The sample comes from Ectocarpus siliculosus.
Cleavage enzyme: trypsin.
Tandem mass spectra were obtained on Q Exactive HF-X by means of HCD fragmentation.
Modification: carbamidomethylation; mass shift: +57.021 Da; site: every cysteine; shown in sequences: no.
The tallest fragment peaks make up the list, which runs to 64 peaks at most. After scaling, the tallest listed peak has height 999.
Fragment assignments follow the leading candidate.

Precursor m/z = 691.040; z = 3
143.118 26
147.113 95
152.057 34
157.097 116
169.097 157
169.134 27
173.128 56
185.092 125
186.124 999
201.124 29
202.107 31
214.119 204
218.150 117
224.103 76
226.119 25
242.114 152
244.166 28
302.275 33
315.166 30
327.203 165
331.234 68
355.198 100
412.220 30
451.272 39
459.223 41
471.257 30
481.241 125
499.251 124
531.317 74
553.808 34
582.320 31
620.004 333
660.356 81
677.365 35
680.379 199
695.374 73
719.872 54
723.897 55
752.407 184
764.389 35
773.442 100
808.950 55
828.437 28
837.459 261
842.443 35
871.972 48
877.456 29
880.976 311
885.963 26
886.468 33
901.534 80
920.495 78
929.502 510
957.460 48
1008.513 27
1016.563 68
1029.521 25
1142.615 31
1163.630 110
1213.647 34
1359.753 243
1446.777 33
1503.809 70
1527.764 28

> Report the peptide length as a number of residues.
Its length is 20 residues.

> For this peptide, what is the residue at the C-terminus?
It is lysine (K).

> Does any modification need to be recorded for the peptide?
None to report.

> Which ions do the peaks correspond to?
147.113 [y1+], 157.097 [internal-PS-CO], 185.092 [internal-PS], 186.124 [a2+], 201.124 [y2-NH3+], 214.119 [b2+], 218.150 [y2+], 224.103 [internal-PSG-H2O], 242.114 [internal-PSG], 315.166 [internal-SGLG], 331.234 [y3+], 355.198 [internal-PSGL], 412.220 [internal-PSGLG], 451.272 [y8++], 459.223 [internal-PVFD], 499.251 [internal-PSGLGS], 531.317 [y5+], 582.320 [y10++], 620.004 [y18+++], 660.356 [y6+], 680.379 [y12++], 723.897 [y13++], 752.407 [y14++], 773.442 [y7+], 808.950 [y15++], 837.459 [y16++], 871.972 [y17-H2O++], 880.976 [y17++], 901.534 [y8+], 920.495 [y18-H2O++], 929.502 [y18++], 1016.563 [y9+], 1163.630 [y10+], 1359.753 [y12+], 1446.777 [y13+], 1503.809 [y14+]

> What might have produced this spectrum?
NVPSGLGSPVFDKLEAELAK (0.99)